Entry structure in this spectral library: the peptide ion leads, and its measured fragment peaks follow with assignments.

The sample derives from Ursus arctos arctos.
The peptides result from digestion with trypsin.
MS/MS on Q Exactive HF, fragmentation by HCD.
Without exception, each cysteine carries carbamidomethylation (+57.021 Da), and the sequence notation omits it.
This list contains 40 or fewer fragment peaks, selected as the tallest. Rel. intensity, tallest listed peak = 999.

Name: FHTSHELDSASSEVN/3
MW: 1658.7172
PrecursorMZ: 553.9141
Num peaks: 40
129.103 116
133.061 999 y1
175.090 100
183.113 108
187.087 78
199.072 95 SE-H2O internal
209.374 83
209.399 69
211.144 69
217.082 110 SE internal
232.129 155 y2
258.123 88
285.134 247 b2
360.199 72
370.163 70 b6^2+
371.172 74
475.220 143
484.219 232 b8^2+
518.728 248 b9-H2O^2+
519.223 102
527.733 366 b9^2+
549.256 72
563.253 238 b10^2+
597.762 233 b11-H2O^2+
606.769 124 b11^2+
623.267 69
632.272 239
739.318 128 b6
749.302 86
774.375 85
775.371 95
848.363 93
849.370 130
852.400 112 b7
904.419 70
967.432 147 b8
975.452 72
1107.482 101 b10-H2O
1125.505 95 b10
1194.513 84 b11-H2O
Conf.: almost certain

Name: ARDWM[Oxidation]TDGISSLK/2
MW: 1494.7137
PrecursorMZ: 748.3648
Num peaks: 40
129.102 204 y1-H2O
130.086 142 y1-NH3
147.113 261 y1
211.119 44 b2-NH3
228.146 28 b2
260.197 117 y2
343.172 64 b3
347.229 105 y3
434.260 142 y4
475.193 33 b8^2+
501.261 64
508.735 30
517.741 51
604.367 170 y6
676.286 35 b5
707.360 68
716.365 999 parent-CH4SO^2+
719.396 32 y7
730.351 33
739.359 87 parent-H2O^2+
820.446 33 y8
828.364 163 b7-CH4SO
885.380 56 b8-CH4SO
892.362 134 b7
949.383 147 b8
970.477 43
998.470 64 b9-CH4SO
1034.470 44 a9
1062.469 81 b9
1085.504 40 b10-CH4SO
1131.491 30 b10-H2O
1149.498 40 b10
1154.527 53
1172.535 75 b11-CH4SO
1218.522 78 b11-H2O
1236.531 88 b11
1257.624 58
1285.618 66 b12-CH4SO
1321.619 50 a12
1349.620 67 b12
Conf.: almost certain

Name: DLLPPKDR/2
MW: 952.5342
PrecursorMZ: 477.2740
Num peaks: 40
68.036 26
70.066 254 P immonium
72.081 136
84.045 32
84.081 53 K-NH3 immonium
86.097 733 L/I immonium
101.071 25
102.055 26
110.072 29
120.081 36
129.066 23
129.102 89
136.076 36
147.113 39
173.128 38
175.072 30
175.119 264 y1
183.149 34
187.144 117
201.123 638 a2
215.139 33
229.118 692 b2
240.135 23
258.150 85 y4^2+
306.677 796 y5^2+
342.202 34 b3
363.220 53 y6^2+
418.243 24 y3
434.219 36
438.235 55 PPKD internal
515.294 355 y4
552.313 30
594.337 88 y5-H2O
595.325 54 y5-NH3
612.347 999 y5
615.310 26
626.276 23
637.361 41
725.430 97 y6
739.365 28
Conf.: almost certain

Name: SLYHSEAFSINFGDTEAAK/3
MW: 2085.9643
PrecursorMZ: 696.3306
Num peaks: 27
173.128 347 a2
176.480 227
218.150 193 y2
228.134 233 IN internal
250.218 215
289.188 286 y3
302.202 762
302.239 340
339.326 218
355.263 331
449.283 165
501.249 232 b4
519.276 427 y5
545.268 266
567.048 220
678.326 226
691.319 946 y7
692.334 246
717.323 248 b6
788.355 583 b7
838.394 640 y8
935.417 715 b8
952.440 654 y9
1004.446 999 b9-H2O
1022.450 380 b9
1628.866 266
1841.400 239
Conf.: almost certain

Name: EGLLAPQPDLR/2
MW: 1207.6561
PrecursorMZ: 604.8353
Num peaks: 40
84.045 27 E-H2O immonium
86.097 519 L/I immonium
101.071 31 Q immonium
129.103 21
136.076 117
169.061 45 b2-H2O
175.119 85 y1
185.128 39 LA internal
187.071 214 b2
199.181 23 LL-CO internal
201.087 20
213.087 28 PD internal
226.119 83 PQ internal
227.176 24 LL internal
253.191 22
254.150 53
258.108 68
272.160 45 a3
282.145 55 b3-H2O
284.197 47 GLL internal
288.203 434 y2
300.155 226 b3
326.171 75 PDL internal
343.198 75
363.201 75 y6^2+
367.234 80
371.192 77
385.247 29 a4
395.229 71 b4-H2O
413.241 26 b4
439.255 26
440.252 19
456.282 60
483.256 57 y4-NH3
500.283 131 y4
628.341 26 y5
708.370 29 y6-NH3
725.394 999 y6
796.432 359 y7
909.516 187 y8
Conf.: almost certain

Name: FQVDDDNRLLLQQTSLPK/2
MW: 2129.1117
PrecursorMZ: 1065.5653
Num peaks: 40
147.113 157 y1
165.102 81
204.087 74
226.155 225 y2-H2O
235.144 70
244.166 999 y2
263.139 76
266.125 70
276.135 281 b2
302.222 110
357.251 89 y3
444.283 64 y4
673.389 111 y6
705.935 112 y12^2+
763.446 65 y13^2+
793.410 75 b13^2+
801.456 78 y7
820.953 76 y14^2+
872.958 91
878.452 65 y15^2+
960.518 64
990.447 75 b8
1029.416 200
1047.458 77
1056.541 126 parent-H2O^2+
1057.058 96 parent-NH3^2+
1103.521 88 b9
1216.599 237 b10
1329.684 336 b11
1450.729 88
1457.739 247 b12
1458.764 108
1585.787 70 b13
1755.909 74 y15
1773.905 114 b15
1858.979 414 a16
1859.947 189
1863.964 67
1886.971 517 b16
1887.949 347
Conf.: almost certain